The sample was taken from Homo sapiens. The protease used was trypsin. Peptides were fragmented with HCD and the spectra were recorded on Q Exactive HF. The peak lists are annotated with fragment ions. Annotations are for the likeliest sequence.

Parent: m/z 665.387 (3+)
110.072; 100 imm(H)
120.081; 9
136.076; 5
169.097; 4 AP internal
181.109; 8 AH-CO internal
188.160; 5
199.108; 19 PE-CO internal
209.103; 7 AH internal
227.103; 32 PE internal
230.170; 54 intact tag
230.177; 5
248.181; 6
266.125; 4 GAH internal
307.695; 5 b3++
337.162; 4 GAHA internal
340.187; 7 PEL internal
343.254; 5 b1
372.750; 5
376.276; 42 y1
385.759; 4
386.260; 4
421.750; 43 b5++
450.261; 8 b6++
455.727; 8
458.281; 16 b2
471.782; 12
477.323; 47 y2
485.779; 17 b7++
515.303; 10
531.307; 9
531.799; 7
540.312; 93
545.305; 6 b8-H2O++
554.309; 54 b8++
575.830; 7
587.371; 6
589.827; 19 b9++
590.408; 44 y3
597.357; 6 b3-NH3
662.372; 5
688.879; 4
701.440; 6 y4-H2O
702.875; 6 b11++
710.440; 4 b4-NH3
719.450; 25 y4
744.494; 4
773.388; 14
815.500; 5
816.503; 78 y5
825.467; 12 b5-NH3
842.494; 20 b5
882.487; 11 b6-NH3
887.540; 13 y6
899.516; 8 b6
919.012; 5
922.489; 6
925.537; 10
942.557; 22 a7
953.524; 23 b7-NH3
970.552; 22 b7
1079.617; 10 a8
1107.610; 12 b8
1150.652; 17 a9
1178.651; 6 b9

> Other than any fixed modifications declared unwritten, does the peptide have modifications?
Yes. To be listed: a TMT 6/10/11-plex tag on the N-terminus and a TMT 6/10/11-plex tag on K14.

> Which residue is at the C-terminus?
Lysine (K)

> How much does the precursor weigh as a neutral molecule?
1993.139 Da. Working: subtract the proton mass 1.00728 from the m/z, then multiply by 3.

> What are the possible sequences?
(tmt)-IDRLDGAHAPELTK(tmt) (99%)

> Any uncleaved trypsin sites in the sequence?
Number missed: 1, directly after R3.

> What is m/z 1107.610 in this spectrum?
The ion observed at m/z 1107.610 is b8. It represents the first 8 residues (IDRLDGAH), charge 1+.

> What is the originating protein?
Glutaredoxin-3 (GLRX3, O76003), residues 97 to 110.

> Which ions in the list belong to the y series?
y1, y2, y3, y4, y5 and y6.